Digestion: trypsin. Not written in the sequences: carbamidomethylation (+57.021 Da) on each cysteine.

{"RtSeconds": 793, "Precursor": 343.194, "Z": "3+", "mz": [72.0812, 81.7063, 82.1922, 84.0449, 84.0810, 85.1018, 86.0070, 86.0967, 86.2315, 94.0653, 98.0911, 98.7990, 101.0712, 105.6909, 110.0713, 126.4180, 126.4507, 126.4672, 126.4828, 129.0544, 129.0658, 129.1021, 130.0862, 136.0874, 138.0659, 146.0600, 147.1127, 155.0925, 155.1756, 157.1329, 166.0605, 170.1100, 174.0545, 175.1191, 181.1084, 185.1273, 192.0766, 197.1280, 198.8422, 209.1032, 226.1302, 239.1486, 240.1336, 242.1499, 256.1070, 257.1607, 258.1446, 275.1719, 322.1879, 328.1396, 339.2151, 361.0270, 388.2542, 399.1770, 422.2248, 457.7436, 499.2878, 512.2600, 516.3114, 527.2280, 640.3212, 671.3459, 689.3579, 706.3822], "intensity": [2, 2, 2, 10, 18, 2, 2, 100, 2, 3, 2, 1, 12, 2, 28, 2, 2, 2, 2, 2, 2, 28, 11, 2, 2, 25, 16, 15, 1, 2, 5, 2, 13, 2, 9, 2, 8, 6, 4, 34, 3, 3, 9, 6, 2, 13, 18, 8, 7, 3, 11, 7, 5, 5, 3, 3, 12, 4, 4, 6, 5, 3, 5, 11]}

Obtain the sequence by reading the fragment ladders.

Precursor m/z = 343.194, charge = 3+, neutral mass = 1026.560 Da.

Reading the y ions from the C-terminus, with water plus a proton (19.018) as the start:
y1 147.1127: +128.0949 = K
y2 275.1719: +128.0592 = Q
y3 388.2542: +113.0823 = L/I
y4 516.3114: +128.0572 = Q
y5 706.3822: +190.0708 = W(+3.99)
Going from the last y ion to the whole peptide (MH+): 321.19 = an unassigned stretch

The b ladder begins at 1.007 (a proton) and is read from the N-terminus:
b2 185.1273: +184.1200 = a gap that fits A + L/I (order open)
b3 322.1879: +137.0606 = H
b4 512.2600: +190.0721 = W(+3.99)
b5 640.3212: +128.0612 = Q
Interval from the last b ion to the full peptide (MH+ less H2O): 369.24 = an unassigned stretch

The steps fix [184.1200 Da]HW[Trp->Kynurenin]QLQK, where a mass stands for residues that they leave open. Any L could be I.

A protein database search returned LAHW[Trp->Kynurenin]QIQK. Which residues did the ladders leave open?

184.1200 Da is LA, whose residues add up to 184.121.
Whole peptide: calculated 1026.561 Da, measured 1026.560.

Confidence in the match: probable
Fragment annotation: y(1) (147.1127), y(2) (275.1719), y(3) (388.2542), y(4) (516.3114), y(5) (706.3822), y(6)²⁺ (422.2248), y(7)²⁺ (457.7436), b(2) (185.1273), b(3) (322.1879), b(4) (512.2600), b(5) (640.3212), y(1)-H2O (129.1021), y(1)-NH3 (130.0862), y(2)-H2O (257.1607), y(2)-NH3 (258.1446), y(4)-NH3 (499.2878), y(5)-NH3 (689.3579), a(2) (157.1329), internal AH-CO (181.1084), internal AH (209.1032), internal QI (242.1499), internal HW[Trp->Kynurenin] (328.1396), internal AHW[Trp->Kynurenin] (399.1770), immonium Q-NH3 (84.0449), immonium K-NH3 (84.0810), immonium L/I (86.0967), immonium Q (101.0712), immonium H (110.0713)